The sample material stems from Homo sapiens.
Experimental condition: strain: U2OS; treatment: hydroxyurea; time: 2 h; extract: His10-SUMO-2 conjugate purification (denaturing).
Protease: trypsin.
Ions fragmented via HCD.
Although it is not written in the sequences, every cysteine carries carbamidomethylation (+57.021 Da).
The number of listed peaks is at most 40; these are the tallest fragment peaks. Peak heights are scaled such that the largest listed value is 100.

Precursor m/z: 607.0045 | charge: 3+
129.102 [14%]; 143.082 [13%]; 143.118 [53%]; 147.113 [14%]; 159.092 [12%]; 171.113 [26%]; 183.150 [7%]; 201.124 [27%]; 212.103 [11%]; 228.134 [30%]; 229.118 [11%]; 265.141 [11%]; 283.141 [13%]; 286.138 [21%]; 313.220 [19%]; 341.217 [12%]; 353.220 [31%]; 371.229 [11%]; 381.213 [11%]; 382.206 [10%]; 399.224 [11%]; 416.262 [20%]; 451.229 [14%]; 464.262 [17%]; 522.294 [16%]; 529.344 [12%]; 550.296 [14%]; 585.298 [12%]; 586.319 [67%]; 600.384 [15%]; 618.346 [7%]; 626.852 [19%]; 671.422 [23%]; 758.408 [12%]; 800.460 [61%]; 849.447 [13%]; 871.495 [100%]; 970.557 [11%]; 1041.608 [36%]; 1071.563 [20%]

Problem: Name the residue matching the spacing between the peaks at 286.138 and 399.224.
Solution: A gap of 113.086 fits leucine or isoleucine (L/I), residue mass 113.084.

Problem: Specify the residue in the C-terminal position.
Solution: Lysine [K].

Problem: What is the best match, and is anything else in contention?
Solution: EVGIPAPNAVATLPDNIK
Assignment confidence: firm
Runners-up: none

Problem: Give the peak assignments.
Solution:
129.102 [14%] y(1)-H2O; 143.082 [13%] ?; 143.118 [53%] internal GI-CO; 147.113 [14%] y(1); 159.092 [12%] ?; 171.113 [26%] internal GI; 183.150 [7%] ?; 201.124 [27%] a(2); 212.103 [11%] internal PN; 228.134 [30%] internal NI; 229.118 [11%] b(2); 265.141 [11%] ?; 283.141 [13%] internal APN; 286.138 [21%] b(3); 313.220 [19%] ?; 341.217 [12%] ?; 353.220 [31%] ?; 371.229 [11%] a(4); 381.213 [11%] b(4)-H2O; 382.206 [10%] internal PNAV; 399.224 [11%] b(4); 416.262 [20%] ?; 451.229 [14%] internal PAPNA; 464.262 [17%] ?; 522.294 [16%] ?; 529.344 [12%] ?; 550.296 [14%] internal PAPNAV; 585.298 [12%] ?; 586.319 [67%] y(5); 600.384 [15%] ?; 618.346 [7%] y(12)-NH3^2; 626.852 [19%] y(12)^2; 671.422 [23%] ?; 758.408 [12%] ?; 800.460 [61%] y(7); 849.447 [13%] b(9); 871.495 [100%] y(8); 970.557 [11%] y(9); 1041.608 [36%] y(10); 1071.563 [20%] ?

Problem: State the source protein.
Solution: Zinc finger protein 609 (ZNF609, O15014), residues 56 to 73.

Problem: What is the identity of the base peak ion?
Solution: The peak at m/z 871.495 is assigned to y(8), which represents the last 8 residues (ATLPDNIK), charge 1+.